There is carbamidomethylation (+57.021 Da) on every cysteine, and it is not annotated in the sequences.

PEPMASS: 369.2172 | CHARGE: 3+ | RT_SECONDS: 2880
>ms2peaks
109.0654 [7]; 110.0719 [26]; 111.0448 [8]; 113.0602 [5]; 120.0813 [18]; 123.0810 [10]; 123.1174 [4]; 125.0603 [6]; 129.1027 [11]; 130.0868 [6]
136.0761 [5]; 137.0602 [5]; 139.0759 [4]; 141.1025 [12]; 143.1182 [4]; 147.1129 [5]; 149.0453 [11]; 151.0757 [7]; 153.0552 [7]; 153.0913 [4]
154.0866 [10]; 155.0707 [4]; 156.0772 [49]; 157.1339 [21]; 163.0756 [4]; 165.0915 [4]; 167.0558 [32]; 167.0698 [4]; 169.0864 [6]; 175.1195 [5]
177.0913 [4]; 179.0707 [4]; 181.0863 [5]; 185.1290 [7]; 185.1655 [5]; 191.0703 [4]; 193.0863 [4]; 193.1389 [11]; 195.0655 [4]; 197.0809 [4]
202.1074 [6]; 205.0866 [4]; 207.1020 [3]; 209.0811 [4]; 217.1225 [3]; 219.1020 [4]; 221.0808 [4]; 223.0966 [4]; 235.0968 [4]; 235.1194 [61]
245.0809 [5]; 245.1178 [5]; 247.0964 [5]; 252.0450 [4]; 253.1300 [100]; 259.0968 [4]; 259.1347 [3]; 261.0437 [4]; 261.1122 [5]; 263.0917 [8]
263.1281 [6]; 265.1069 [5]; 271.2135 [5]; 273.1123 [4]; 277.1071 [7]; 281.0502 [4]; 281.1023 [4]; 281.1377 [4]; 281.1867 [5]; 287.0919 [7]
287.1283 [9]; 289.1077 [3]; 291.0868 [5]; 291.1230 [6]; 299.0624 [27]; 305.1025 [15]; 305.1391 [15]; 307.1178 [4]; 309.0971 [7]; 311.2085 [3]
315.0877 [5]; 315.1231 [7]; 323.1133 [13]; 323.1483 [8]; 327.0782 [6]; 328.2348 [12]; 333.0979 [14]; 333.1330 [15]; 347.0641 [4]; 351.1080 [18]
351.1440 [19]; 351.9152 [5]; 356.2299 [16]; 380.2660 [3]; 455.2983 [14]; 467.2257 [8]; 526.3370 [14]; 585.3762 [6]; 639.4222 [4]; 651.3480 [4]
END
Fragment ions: imm H 110.07; y1 156.08; y2-H2O 235.12; y2 253.13; b5-H2O 2+ 311.21; a2 328.23; b2 356.23; b3 455.30; y4 467.23; b4 526.34; b5 639.42; y6 651.35
Proposed peptides:
* K[GG]LVAIVDPH (confident)
Modifications: a diglycine remnant of ubiquitin on K1
Molecular formula: C50H84N14O14
Calculated mass: 1104.6291 Da
Explained intensity: 33%
Cleavages seen: 6 of 8
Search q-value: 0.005
Protein: Neutral alpha-glucosidase AB (GANAB, Q14697)
Order not shown by the fragments: K1-L2, V6-D7

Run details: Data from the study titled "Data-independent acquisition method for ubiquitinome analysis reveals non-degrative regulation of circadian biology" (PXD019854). Sample organism: Homo sapiens. Sample details: strain: U2OS; material: cells; treatment: MG132 (proteasome inhibitor); dose: 10 µM; time: 4 h; medium: DMEM with 10% fetal bovine serum; extract: diGly (K-ε-GG) antibody enrichment; fraction: pool P2. The protein sample was treated with trypsin for digestion. Fragmentation by HCD; spectra measured on Q Exactive.